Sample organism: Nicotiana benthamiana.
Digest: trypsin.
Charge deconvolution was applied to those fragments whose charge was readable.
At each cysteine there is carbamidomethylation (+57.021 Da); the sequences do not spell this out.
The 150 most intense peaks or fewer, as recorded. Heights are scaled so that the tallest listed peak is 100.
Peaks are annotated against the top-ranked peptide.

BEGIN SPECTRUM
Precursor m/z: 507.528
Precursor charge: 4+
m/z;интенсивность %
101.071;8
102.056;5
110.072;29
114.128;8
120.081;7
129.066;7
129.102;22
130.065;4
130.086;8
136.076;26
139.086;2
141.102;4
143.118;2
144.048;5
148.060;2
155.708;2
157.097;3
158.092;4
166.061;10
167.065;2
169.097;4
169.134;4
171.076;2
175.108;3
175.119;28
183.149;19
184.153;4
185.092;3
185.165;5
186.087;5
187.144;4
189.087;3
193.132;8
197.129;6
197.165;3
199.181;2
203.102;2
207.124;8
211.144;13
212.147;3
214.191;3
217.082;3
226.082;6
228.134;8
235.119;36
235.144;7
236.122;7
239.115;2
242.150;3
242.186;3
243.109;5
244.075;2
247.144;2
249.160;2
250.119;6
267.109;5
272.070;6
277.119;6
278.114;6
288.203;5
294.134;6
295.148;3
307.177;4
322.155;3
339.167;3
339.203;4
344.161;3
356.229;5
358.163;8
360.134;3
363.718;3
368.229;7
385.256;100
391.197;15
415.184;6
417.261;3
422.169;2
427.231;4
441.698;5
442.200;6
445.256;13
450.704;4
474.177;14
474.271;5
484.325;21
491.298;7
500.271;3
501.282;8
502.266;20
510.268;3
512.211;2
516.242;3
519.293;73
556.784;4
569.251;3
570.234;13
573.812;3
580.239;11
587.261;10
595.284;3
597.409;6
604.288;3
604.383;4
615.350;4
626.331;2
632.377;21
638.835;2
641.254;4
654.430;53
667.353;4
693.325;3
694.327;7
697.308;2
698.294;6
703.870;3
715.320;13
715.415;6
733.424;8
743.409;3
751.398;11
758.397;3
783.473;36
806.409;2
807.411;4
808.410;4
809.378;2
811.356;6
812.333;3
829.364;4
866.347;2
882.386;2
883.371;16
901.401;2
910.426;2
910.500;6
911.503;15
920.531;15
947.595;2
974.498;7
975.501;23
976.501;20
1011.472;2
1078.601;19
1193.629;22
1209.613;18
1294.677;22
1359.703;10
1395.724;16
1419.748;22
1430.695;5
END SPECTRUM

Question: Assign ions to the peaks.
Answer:
  385.256 y3+
  519.293 b4+
  654.430 y6+
  783.473 y7+
  110.072 imm H
  175.119 y1+
  136.076 imm Y
  1193.629 y11+
  1294.677 y12+
  484.325 y4+
  632.377 b5+
  502.266 b4-NH3+
  183.149 internal-PL-CO
  1078.601 y10+
  1395.724 y13+
  391.197 internal-LNY
  920.531 y8+
  211.144 internal-PL
  501.282 b4-H2O+
  733.424 b6+
  193.132 y3++
  228.134 internal-LN
  368.229 y3-NH3+
  491.298 a4+
  278.114 internal-NY
  197.129 internal-VP
  715.415 b6-H2O+
  597.409 y5+
  250.119 internal-NY-CO
  288.203 y2+
  102.056 imm E
  1430.695 b13+
  356.229 b3+
  267.109 internal-HE
  604.383 a5+
  158.092 y1-NH3+
  339.203 b3-NH3+
  184.153 internal-PL-CO M+1
  615.350 b5-NH3+
  169.134 internal-VP-CO
  185.092 internal-TT-H2O
  217.082 internal-TD
  175.108 internal-TT-CO
  242.186 b2+
  212.147 internal-PL M+1
  214.191 a2+
  189.087 internal-TD-CO
  203.102 internal-TT
  638.835 y12-H2O++
  239.115 internal-TH

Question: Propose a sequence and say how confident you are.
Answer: KLNYLTTDGTHEGLVPLR [0.99]

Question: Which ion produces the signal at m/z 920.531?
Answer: The peak at m/z 920.531 belongs to y8+, i.e. the last 8 residues (HEGLVPLR), charge 1+.